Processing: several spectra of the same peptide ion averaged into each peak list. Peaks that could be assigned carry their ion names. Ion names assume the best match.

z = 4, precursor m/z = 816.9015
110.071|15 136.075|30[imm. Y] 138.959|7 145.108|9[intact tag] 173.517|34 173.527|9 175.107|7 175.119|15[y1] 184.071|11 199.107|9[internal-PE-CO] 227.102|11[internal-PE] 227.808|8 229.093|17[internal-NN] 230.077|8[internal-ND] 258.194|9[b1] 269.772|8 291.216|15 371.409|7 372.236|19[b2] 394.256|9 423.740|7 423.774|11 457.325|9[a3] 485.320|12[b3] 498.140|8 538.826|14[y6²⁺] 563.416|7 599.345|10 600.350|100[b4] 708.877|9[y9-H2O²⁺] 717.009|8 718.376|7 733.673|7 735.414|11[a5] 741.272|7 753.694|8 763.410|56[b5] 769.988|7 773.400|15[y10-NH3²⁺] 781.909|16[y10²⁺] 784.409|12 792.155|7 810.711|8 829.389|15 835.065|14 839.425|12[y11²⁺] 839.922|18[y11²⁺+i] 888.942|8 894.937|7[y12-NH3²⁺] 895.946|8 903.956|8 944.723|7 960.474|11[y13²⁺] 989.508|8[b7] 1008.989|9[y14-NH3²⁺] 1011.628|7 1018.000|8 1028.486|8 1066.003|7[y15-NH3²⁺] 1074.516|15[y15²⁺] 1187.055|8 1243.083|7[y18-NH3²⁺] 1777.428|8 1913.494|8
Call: (itraq4)-INLDYPEQNNNQDQENDNK(itraq4)NK(itraq4)ER
Assignment confidence: near certain
PTMs: an iTRAQ 4-plex tag on the N-terminus, an iTRAQ 4-plex tag on K19 and an iTRAQ 4-plex tag on K21
Theoretical neutral mass: 3263.5768 Da

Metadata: The sample originates from Plasmodium falciparum. Frag. method: HCD.